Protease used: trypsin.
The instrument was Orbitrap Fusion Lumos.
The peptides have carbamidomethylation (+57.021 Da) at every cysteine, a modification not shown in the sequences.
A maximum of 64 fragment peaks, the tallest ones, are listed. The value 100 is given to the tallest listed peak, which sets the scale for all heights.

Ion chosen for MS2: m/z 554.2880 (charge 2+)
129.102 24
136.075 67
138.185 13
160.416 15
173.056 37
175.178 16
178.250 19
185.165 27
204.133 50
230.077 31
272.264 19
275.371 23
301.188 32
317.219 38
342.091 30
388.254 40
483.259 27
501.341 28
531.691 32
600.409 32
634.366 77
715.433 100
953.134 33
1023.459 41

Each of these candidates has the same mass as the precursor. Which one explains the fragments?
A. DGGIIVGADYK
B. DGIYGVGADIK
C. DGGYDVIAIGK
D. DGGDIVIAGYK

C.

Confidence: 99%
Ions assigned:
y1-H2O+	129.102
imm Y	136.075
b2+	173.056
y2+	204.133
b3+	230.077
y3+	317.219
y4+	388.254
y5+	501.341
y6+	600.409
y7+	715.433